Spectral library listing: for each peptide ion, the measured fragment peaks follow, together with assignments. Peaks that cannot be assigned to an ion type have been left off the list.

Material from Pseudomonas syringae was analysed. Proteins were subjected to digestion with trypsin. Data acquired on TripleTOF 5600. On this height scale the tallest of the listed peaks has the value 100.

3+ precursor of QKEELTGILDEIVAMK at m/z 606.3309
239.153 = 4 <b2-H2O>
278.151 = 11 <y2>
349.189 = 26 <y3>
358.163 = 16 <int LDE>
372.178 = 7 <int EEL>
385.195 = 4 <b7-NH3^2>
393.704 = 5 <b7^2>
413.236 = 6 <int EIVA>
441.242 = 10 <b8-H2O^2>
448.256 = 23 <y4>
498.220 = 4 <b4-NH3>
500.267 = 7 <int KEEL>
561.344 = 21 <y5>
595.332 = 5 <y11^2>
610.323 = 5 <b5-H2O>
611.310 = 9 <b5-NH3>
690.383 = 25 <y6>
711.380 = 5 <b6-H2O>
712.363 = 8 <b6-NH3>
729.377 = 11 <b6>
768.392 = 33 <b7-H2O>
769.365 = 7 <b7-NH3>
786.413 = 35 <b7>
805.409 = 100 <y7>
871.483 = 6 <a8>
881.466 = 25 <b8-H2O>
882.456 = 10 <b8-NH3>
899.488 = 16 <b8>
918.497 = 20 <y8>
1012.582 = 10 <b9>
1031.566 = 4 <y9>
1088.591 = 17 <y10>
1127.601 = 7 <b10>
Estimated probability: 99%

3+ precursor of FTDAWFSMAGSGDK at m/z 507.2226
104.051 = 18 <imm(M)>
120.082 = 43 <imm(F)>
129.101 = 52 <y1-H2O>
159.093 = 18 <imm(W)>
221.126 = 13 <a2>
249.125 = 13 <b2>
364.151 = 18 <b3>
406.192 = 18 <y4>
435.182 = 19 <b4>
441.196 = 61 <y9-H2O^2>
463.212 = 67 <y5>
534.250 = 100 <y6>
593.266 = 15 <a5>
603.260 = 20 <b5-H2O>
621.267 = 35 <b5>
665.287 = 56 <y7>
752.317 = 49 <y8>
768.334 = 23 <b6>
855.370 = 25 <b7>
881.376 = 13 <y9-H2O>
899.390 = 18 <y9>
Estimated probability: 99%